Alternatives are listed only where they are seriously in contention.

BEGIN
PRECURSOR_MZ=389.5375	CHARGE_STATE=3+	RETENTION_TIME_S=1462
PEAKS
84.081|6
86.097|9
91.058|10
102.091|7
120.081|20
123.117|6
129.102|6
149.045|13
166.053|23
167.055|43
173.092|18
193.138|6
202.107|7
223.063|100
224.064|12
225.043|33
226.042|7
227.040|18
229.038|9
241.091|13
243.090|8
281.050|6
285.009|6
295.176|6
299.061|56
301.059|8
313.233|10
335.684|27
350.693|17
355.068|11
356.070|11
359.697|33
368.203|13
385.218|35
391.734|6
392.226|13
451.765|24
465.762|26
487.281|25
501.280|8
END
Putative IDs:
* RLDERIFAM[Oxidation] (confident)
Molecular formula: C50H83N15O15S
Theoretical neutral mass: 1165.5914 Da
Precursor mass error: -0.6 ppm
Intensity explained: 27%
Bond coverage: 5 of 8
Neutral mass: 1165.591 Da
Order taken from the database: R1-D3, E4-R5
Peaks accounted for: y1 +M[Oxidation] = 166.053, b3 +RLD = 385.218, b5++ +ER = 335.684, b6++ +I = 392.226, b7++ +F = 465.762, b8++ +A = 501.280, y2-CH4SO = 173.092, prec-CH4SO+++ = 368.203, immonium L/I = 86.097, immonium F = 120.081

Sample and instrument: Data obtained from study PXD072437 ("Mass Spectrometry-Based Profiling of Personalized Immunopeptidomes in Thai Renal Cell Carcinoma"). The sample was sourced from Homo sapiens. Sample details: material: kidney tumour tissue; clinical group: renal cell carcinoma; extract: HLA class I immunopeptides (W6/32 immunoprecipitation); fraction: 5. Was there a digestion step? No, the peptides were measured without protease treatment. MS instrument: Q Exactive HF.